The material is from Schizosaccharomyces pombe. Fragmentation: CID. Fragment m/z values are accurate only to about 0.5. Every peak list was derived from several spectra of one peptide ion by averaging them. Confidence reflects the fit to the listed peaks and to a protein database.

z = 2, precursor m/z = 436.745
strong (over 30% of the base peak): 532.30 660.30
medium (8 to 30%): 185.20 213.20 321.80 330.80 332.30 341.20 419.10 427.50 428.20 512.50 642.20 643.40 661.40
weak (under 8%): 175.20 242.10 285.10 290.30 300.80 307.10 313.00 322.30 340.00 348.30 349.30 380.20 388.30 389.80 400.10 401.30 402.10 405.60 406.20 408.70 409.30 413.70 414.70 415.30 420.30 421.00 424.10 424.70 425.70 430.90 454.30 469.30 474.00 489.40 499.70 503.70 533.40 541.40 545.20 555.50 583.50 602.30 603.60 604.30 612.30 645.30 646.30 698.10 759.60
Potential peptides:
  IVQLEDR (99%)
Elemental formula: C37H65N11O13
Explained intensity: 63%
Bond coverage: 5 of 6
Protein: Uncharacterized WD repeat-containing protein C17D11.16 (SPBC1711.16, Q9P775)
Position in protein: 484-490
Residues the ladder does not order: E5-D6
Fragment ions: 175.20 is y1, 419.10 is y3, 532.30 is y4, 660.30 is y5, 330.80 is y5^2, 380.20 is y6^2, 213.20 is b2, 341.20 is b3, 454.30 is b4, 321.80 is y5-H2O^2, 185.20 is a2, 427.50 is prec-H2O^2, 420.30 is y3 M+1, 533.40 is y4 M+1, 661.40 is y5 M+1